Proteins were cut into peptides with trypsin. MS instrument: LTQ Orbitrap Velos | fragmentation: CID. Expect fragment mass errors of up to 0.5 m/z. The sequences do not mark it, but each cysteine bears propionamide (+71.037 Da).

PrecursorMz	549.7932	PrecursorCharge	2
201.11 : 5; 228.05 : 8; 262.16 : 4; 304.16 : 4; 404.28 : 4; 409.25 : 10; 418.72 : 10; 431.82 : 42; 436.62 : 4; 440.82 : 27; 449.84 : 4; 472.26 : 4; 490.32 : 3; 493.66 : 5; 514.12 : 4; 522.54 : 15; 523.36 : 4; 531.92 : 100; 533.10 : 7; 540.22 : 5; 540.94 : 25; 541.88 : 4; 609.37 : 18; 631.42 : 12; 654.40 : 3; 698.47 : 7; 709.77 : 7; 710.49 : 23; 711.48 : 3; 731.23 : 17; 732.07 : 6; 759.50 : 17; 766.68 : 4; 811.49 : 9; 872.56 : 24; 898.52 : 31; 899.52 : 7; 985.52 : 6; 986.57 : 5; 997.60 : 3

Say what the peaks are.
262.16: y2 +SR
409.25: y3 +F
522.54: y4 +L
609.37: y5 +S
710.49: y6 +T
811.49: y7 +T
898.52: y8 +S
449.84: y8^2
985.52: y9 +S
201.11: b2 +LS
490.32: b5 +STT
440.82: y8-H2O^2
472.26: b5-H2O
540.94: precursor-H2O^2
523.36: y4+i
711.48: y6+i
899.52: y8+i

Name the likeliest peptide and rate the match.
LSSTTSLFSR - very strong

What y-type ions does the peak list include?
y2, y3, y4, y5, y6, y7, y8 and y9.

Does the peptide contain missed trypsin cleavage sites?
None.